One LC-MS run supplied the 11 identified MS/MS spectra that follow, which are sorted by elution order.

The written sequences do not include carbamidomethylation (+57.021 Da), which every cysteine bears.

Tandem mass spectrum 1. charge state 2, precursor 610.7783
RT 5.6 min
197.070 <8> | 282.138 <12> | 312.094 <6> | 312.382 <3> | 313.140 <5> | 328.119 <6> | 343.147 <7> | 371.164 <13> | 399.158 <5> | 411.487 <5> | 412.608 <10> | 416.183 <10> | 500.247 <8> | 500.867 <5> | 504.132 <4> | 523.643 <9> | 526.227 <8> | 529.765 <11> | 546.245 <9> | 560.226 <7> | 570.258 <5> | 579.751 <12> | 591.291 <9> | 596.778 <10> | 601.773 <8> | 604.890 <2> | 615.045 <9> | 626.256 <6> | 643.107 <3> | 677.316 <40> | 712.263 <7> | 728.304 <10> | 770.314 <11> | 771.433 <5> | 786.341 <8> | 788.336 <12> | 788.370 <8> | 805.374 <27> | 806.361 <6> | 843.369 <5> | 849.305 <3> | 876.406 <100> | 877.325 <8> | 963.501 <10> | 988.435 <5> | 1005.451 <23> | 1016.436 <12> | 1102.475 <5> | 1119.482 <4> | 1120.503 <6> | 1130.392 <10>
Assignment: TNEAQSNVDDK, probability 0.99
Chemical formula: C47H77N15O23; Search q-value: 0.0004
Labelled peaks: y8+ 876.406 | y6+ 677.316 | y7+ 805.374 | y9+ 1005.451 | y7-NH3+ 788.336 | b4+ 416.183 | b5-H2O+ 526.227 | parent-H2O++ 601.773 | b3-NH3+ 328.119 | y9-NH3+ 988.435 | y10-NH3+ 1102.475 | b4-NH3+ 399.158 | y10+ 1119.482

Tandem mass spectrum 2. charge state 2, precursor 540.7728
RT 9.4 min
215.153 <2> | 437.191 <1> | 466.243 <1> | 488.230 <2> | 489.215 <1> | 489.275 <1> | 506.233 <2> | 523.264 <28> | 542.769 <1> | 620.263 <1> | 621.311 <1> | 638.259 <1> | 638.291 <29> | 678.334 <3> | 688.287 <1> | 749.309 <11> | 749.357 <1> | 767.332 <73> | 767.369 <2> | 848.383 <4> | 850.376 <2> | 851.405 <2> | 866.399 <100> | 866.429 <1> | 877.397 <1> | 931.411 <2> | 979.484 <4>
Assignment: TLVEDGYQR, probability 0.99
Chemical formula: C46H73N13O17; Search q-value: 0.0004
Labelled peaks: y7+ 866.399 | y6+ 767.332 | y5+ 638.291 | y4+ 523.264 | y8+ 979.484 | y7-H2O+ 848.383 | y4-NH3+ 506.233 | y3+ 466.243

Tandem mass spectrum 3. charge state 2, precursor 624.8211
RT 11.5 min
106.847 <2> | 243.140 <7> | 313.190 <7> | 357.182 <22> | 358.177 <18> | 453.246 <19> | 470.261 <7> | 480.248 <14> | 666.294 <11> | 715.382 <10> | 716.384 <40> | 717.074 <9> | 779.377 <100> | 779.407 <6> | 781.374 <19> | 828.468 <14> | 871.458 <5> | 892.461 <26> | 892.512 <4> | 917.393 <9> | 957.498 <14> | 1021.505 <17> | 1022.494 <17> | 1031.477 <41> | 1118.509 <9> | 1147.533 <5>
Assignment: LNEILDTM(+15.99)QR, probability 0.90
Chemical formula: C51H89N15O19S; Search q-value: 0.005
Labelled peaks: y6+ 779.377 | y7+ 892.461 | b3+ 357.182 | y8+ 1021.505 | y7-CH4SO+ 828.468 | y5+ 666.294 | y6-CH4SO+ 715.382 | y9-NH3+ 1118.509 | b4+ 470.261

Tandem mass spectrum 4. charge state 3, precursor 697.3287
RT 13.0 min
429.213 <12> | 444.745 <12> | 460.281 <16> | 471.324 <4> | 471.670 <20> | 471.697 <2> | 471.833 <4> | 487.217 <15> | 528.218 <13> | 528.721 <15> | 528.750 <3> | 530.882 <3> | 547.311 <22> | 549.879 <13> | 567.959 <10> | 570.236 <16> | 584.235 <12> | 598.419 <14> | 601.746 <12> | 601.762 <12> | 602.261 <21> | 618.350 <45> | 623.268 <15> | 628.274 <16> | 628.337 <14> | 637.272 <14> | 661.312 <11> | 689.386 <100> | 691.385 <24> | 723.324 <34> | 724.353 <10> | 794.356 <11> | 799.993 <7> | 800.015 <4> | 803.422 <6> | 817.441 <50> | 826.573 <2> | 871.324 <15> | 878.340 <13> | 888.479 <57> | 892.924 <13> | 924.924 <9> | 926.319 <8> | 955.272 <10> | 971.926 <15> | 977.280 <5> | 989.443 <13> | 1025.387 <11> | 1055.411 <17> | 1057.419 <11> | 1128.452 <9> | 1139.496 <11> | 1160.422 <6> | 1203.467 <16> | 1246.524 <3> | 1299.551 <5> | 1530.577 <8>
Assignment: IQNQHGDM(+15.99)DFAQAASELAK, probability 0.90
Chemical formula: C87H136N26O32S; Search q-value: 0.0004
Labelled peaks: y7+ 689.386 | y9+ 888.479 | y8+ 817.441 | y6+ 618.350 | y5+ 547.311 | b9+ 1055.411 | y4+ 460.281 | b11-H2O++ 628.274 | b9++ iso1 528.721 | b11++ 637.272 | b9++ 528.218 | y17-CH4SO++ 892.924 | y9++ 444.745 | b10++ 601.746 | b6-NH3+ 661.312 | y17++ 924.924

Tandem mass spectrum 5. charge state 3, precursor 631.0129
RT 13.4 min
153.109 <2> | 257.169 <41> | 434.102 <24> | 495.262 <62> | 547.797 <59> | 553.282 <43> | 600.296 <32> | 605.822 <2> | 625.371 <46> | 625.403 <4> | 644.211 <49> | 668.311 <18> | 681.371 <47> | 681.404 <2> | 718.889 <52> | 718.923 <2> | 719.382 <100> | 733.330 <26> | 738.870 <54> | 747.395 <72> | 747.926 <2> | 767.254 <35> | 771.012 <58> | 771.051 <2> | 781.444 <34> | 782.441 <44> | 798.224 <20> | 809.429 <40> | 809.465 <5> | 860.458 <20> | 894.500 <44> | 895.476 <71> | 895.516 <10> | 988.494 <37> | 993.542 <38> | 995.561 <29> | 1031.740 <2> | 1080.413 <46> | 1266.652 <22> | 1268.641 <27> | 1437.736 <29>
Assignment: IGNLGGLGDTVNVKSGYAR, probability 0.90
Chemical formula: C81H135N25O27; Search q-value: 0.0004
Labelled peaks: y15++ 747.395 | b6-NH3+ 495.262 | y10++ 547.797 | y15-NH3++ 738.870 | y14++ 718.889 | y6+ 681.371 | b7+ 625.371 | y8+ 894.500 | y5+ 553.282 | y9+ 993.542 | y12+ 1266.652

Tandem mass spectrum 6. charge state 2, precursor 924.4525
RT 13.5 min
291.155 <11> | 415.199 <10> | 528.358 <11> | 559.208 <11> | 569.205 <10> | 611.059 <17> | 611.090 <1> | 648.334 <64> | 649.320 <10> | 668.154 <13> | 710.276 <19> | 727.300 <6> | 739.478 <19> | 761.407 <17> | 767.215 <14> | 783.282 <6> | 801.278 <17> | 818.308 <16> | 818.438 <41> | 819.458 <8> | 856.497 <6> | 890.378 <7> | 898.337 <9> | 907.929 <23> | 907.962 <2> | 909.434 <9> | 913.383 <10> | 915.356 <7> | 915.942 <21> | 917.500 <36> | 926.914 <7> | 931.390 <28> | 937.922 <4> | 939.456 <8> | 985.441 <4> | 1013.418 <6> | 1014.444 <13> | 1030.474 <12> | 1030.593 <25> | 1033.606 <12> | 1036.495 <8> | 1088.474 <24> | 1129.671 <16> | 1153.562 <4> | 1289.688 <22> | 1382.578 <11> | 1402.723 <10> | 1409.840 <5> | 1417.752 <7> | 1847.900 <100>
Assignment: SDNNQCVIVGIAGASASGK, probability 0.90
Chemical formula: C74H126N24O29S; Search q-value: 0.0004
Labelled peaks: parent+ 1847.900 | y8+ 648.334 | y10+ 818.438 | y11+ 917.500 | b8+ 931.390 | y12+ 1030.593 | y14+ 1289.688 | parent-NH3++ 915.942 | y9+ 761.407 | b7-NH3+ 801.278 | b7+ 818.308 | y13+ 1129.671 | b9+ 1030.474 | b5+ 559.208 | b8-H2O+ 913.383 | y15+ 1417.752 | b9-NH3+ 1013.418

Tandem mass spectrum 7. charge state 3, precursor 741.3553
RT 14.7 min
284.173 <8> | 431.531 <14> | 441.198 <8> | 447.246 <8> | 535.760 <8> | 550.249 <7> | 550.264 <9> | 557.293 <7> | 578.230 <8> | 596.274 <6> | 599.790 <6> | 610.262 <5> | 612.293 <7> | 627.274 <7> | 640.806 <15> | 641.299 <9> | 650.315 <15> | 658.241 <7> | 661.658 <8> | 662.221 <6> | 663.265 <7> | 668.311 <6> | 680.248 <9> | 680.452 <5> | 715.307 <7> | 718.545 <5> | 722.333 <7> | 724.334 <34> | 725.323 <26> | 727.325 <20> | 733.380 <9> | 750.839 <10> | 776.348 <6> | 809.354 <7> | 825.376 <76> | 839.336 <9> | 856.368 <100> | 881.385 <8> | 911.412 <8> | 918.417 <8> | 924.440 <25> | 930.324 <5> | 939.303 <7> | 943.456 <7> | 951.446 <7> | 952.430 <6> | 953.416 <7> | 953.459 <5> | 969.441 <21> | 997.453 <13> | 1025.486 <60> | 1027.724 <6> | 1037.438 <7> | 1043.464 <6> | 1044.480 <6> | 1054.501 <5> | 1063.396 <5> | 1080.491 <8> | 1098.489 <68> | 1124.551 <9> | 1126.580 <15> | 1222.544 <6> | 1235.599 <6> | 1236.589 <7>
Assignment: TPLNEGDEIEVTVTYDNGQK, probability 0.90
Chemical formula: C94H148N24O38; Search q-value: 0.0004
Labelled peaks: b8+ 856.368 | y7+ 825.376 | b10+ 1098.489 | y9+ 1025.486 | y6+ 724.334 | y8+ 924.440 | b9+ 969.441 | b7+ 727.325 | y10+ 1124.551 | b8-NH3+ 839.336 | b10-H2O+ 1080.491 | b6+ 612.293 | b9-H2O+ 951.446 | y11-NH3+ 1236.589 | b9-NH3+ 952.430 | y11-H2O+ 1235.599

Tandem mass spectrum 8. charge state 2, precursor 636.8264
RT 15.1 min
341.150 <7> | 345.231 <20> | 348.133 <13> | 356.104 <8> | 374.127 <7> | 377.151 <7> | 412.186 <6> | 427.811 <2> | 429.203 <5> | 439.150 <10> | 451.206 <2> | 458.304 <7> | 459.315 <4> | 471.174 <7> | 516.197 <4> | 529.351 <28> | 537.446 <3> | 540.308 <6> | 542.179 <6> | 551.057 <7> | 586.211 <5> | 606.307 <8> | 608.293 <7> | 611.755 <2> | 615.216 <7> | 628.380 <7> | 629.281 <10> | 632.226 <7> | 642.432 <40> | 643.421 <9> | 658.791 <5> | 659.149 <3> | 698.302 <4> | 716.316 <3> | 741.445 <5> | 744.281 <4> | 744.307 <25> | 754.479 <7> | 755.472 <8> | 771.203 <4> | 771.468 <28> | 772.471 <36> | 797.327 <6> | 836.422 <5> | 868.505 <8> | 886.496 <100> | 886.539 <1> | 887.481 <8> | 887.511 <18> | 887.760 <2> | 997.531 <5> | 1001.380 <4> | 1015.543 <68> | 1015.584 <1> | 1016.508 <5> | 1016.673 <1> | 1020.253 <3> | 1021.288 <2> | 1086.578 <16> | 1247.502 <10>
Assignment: ADAEDELALGLR, probability 0.99
Chemical formula: C53H89N15O21; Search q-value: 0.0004
Labelled peaks: y8+ 886.496 | y9+ 1015.543 | y6+ 642.432 | y5+ 529.351 | y7+ 771.468 | b7+ 744.307 | y3+ 345.231 | y10+ 1086.578 | y8-H2O+ 868.505 | y4+ 458.304 | b8-H2O+ 797.327 | y9-H2O+ 997.531

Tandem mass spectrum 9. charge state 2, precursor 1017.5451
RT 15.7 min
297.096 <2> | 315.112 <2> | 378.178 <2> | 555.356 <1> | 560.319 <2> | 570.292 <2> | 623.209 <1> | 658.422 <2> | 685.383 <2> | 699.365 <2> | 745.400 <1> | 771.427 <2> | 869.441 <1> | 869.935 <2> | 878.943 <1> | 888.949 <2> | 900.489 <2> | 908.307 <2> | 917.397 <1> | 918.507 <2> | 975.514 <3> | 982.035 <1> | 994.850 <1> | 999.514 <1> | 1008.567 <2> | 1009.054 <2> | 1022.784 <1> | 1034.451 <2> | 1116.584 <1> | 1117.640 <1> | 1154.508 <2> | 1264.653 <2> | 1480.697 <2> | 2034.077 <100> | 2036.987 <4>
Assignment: ALLKEESFGSQGEIVDALK, probability 0.90
Chemical formula: C90H148N22O31; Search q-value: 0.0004
Labelled peaks: b9+ 975.514 | b8-H2O+ 900.489 | y6+ 658.422 | parent-NH3++ 1009.054 | b7+ 771.427 | b8+ 918.507 | b14++ 745.400 | b5+ 555.356 | y11+ 1116.584 | y18++ 982.035 | b17-H2O++ 878.943

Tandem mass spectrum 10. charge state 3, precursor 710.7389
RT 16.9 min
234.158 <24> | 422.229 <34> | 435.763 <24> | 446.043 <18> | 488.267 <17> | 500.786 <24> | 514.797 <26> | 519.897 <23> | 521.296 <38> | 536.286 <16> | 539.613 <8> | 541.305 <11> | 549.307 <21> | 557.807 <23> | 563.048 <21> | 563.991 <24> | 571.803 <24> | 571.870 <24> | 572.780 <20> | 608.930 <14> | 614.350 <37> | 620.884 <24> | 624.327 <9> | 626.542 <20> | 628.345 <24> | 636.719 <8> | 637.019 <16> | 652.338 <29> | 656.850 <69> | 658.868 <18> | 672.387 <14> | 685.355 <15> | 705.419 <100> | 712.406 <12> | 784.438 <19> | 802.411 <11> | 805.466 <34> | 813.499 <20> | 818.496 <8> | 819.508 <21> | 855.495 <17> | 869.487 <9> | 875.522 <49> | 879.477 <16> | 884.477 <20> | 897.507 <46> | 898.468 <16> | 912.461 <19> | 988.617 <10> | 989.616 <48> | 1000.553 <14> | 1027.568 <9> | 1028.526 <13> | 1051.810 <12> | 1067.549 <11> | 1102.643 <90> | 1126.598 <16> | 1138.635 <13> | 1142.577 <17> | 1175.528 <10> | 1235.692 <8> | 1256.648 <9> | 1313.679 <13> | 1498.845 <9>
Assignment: KKDELPSVMGGLGIAIVSTSK, probability 0.90
Chemical formula: C93H164N24O30S; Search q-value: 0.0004
Labelled peaks: y7+ 705.419 | y12+ 1102.643 | b13++ 656.850 | y9+ 875.522 | b8+ 897.507 | y5+ 521.296 | b5+ 614.350 | y4+ 422.229 | b16++ 805.466 | y11-NH3++ 514.797 | b12++ 628.345 | b11++ 571.803 | b11+ 1142.577 | b8-H2O+ 879.477 | a9+ 1000.553 | b9+ 1028.526 | b10-H2O+ 1067.549 | y10+ 988.617 | y16-H2O+ 1498.845 | y8+ 818.496

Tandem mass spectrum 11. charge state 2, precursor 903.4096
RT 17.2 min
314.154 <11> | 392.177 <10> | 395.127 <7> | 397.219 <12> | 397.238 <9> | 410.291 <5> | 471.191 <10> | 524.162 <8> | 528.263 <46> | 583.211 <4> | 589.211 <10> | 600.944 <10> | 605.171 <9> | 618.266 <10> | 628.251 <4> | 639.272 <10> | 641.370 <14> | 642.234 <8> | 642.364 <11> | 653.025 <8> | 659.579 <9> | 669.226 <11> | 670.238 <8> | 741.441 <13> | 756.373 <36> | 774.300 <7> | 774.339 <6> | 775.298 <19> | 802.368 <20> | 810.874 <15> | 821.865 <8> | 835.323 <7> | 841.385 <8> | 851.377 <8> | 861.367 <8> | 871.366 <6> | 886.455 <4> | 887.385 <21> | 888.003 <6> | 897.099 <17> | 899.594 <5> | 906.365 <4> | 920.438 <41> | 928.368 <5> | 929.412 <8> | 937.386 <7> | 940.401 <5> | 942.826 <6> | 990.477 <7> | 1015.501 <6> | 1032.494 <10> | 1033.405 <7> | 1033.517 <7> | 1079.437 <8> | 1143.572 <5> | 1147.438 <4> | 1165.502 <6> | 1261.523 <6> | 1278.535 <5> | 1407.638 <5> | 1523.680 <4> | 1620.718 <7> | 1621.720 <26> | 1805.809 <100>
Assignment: NAQSDEELYDIMIHQ, probability 0.90
Chemical formula: C76H116N20O29S; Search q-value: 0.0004
Labelled peaks: parent+ 1805.809 | y4+ 528.263 | y6+ 756.373 | b8+ 887.385 | y13++ 810.874 | y3+ 397.219 | b14-NH3++ 821.865 | b7+ 774.300 | y13+ 1620.718 | b9-NH3+ 1033.405 | y8-NH3+ 1015.501 | b11-NH3+ 1261.523 | y9-H2O+ 1143.572 | b11+ 1278.535 | b10-H2O+ 1147.438

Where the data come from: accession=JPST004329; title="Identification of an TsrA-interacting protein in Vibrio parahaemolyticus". The study asks how the small protein TsrA represses the type III secretion system 2 regulator VtrB in Vibrio parahaemolyticus. His-tagged TsrA on Ni-NTA beads was incubated with bacterial lysate, and a co-purifying band of about 17 kDa was cut from an SDS-PAGE gel and identified by LC-MS/MS. TsrA-His6 immobilised on Ni-NTA beads and incubated with V. parahaemolyticus lysate; bound proteins separated by SDS-PAGE, Coomassie stained, ~17 kDa band excised for LC-MS/MS protein identification. The proteins were cleaved with trypsin.